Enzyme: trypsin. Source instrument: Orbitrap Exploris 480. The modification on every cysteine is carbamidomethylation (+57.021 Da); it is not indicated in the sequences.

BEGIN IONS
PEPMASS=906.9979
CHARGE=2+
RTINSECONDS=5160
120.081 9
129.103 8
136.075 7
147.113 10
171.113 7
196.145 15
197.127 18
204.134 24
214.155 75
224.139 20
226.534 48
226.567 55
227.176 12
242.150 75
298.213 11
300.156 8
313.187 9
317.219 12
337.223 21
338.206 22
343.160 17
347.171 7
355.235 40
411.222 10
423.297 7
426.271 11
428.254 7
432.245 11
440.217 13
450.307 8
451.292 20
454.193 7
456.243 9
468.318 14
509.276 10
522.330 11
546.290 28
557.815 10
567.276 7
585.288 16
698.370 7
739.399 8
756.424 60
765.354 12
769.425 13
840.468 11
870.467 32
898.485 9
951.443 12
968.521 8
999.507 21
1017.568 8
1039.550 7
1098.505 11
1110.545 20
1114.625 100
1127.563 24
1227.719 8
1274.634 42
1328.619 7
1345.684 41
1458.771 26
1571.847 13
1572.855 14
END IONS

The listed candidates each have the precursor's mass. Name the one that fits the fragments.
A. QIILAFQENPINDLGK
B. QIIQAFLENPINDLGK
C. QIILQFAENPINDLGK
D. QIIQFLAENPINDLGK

Candidate A.

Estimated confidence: 99%
Fragment annotation:
120.081	imm(F)
129.103	y1-H2O
147.113	y1
171.113	int. LG
204.134	y2
214.155	a2
224.139	b2-H2O
227.176	int. II
242.150	b2
298.213	int. ILA
317.219	y3
337.223	b3-H2O
338.206	b3-NH3
347.171	int. AFQ
355.235	b3
432.245	y4
440.217	int. PIND
450.307	b4-H2O
451.292	b4-NH3
468.318	b4
522.330	b5-NH3
546.290	y5
739.399	y7-NH3
756.424	y7
870.467	y8
898.485	precursor-NH3^2
999.507	y9
1039.550	b9-H2O
1110.545	y10-NH3
1127.563	y10
1274.634	y11
1345.684	y12
1458.771	y13
1571.847	y14
1572.855	y14 isotope
Probably mixed in: GDLGIEIPPSQVFLAQK (2+), giving b4 343.160, b5 456.243, b6 585.288, b7 698.370, y9 1017.568, y10 1114.625